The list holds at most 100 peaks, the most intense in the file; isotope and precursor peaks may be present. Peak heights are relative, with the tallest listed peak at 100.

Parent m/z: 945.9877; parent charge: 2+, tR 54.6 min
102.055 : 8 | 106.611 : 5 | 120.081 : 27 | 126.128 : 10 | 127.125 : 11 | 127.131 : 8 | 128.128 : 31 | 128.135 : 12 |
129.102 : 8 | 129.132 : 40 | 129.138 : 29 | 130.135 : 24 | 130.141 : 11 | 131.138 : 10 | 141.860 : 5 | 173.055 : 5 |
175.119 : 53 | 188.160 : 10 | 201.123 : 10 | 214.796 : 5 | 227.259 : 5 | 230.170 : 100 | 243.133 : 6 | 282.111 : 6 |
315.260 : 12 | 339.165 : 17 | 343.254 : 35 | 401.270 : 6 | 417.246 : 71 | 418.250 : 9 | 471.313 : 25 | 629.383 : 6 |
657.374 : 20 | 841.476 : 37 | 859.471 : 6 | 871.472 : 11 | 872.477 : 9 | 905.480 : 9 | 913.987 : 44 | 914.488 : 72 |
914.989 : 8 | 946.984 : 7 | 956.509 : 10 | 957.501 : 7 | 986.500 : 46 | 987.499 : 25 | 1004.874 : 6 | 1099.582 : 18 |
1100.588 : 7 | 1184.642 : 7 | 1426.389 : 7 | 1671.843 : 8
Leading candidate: (tmt)-LQGEVDDLM(ox)LDLER [99%]
Modified residues: a TMT 6/10/11-plex tag on the N-terminus and oxidation on M9; Monoisotopic mass: 1889.9607 Da; Bonds covered: 8 of 13; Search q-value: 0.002; Taxon: Mus musculus; Order not shown by the fragments: G3-E4, V5-D6, M9-D11, L12-E13
What each peak is:
* 230.170 = tag ion
* 914.488 = prec-CH4SO(2+)+i
* 417.246 = y3
* 175.119 = y1
* 986.500 = b7
* 913.987 = prec-CH4SO(2+)
* 129.132 = reporter
* 841.476 = y7-CH4SO
* 343.254 = b1
* 128.128 = reporter
* 129.138 = reporter
* 471.313 = b2
* 987.499 = b7+i
* 130.135 = reporter
* 657.374 = b4
* 1099.582 = b8
* 128.135 = reporter
* 315.260 = a1
* 130.141 = reporter
* 871.472 = b6
* 127.125 = reporter
* 131.138 = reporter
* 956.509 = y8-CH4SO
* 126.128 = reporter
* 418.250 = y3+i
* 905.480 = y7
* 872.477 = b6+i
* 127.131 = reporter
* 914.989 = prec-CH4SO(2+)+2i
* 102.055 = immonium E
* 1100.588 = b8+i
* 243.133 = int LE
* 629.383 = a4

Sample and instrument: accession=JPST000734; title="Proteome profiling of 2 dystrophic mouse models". Sample from Mus musculus. Recorded for this sample: strain: C57BL/6 background; material: tibialis anterior muscle; health: mixed: healthy and Duchenne muscular dystrophy models; multiplexed genotypes: wild type, mdx, mdx52 (3 mice each); fraction: IEF fraction 04. Digestion enzyme: trypsin. Acquisition details: instrument Q Exactive, fragmentation HCD.